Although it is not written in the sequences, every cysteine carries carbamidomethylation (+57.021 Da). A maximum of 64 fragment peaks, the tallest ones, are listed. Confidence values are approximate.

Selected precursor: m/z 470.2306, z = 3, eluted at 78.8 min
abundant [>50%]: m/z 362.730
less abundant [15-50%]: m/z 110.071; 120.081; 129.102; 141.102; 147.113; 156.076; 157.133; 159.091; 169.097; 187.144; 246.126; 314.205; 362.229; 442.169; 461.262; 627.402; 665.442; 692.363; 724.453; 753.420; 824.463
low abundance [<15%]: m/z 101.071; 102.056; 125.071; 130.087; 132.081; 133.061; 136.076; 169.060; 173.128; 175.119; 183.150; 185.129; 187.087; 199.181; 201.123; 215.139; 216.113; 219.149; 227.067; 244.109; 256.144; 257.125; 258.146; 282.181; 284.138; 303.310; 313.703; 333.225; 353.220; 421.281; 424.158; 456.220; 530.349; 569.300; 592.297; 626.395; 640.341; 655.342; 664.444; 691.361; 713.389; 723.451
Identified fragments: y1 +K at 147.113, y4 +HGD at 456.220, y5 +I at 569.300, y6 +A at 640.341, y7 +L at 753.420, y8 +A at 824.463, y9++ +P at 461.262, y1-H2O at 129.102, y1-NH3 at 130.087, b2-H2O at 227.067, a1 at 102.056, internal PAL at 282.181, internal PALA at 353.220, imm(H) at 110.071, imm(W) at 159.091
Sequence: EDGWPALAIHGDK
Reliability: 99%
Runners-up: n/a
PTMs: none; Mass error: -5.9 ppm; Bond coverage: 7 of 12; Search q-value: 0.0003

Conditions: Digested with trypsin. Fragmentation | HCD.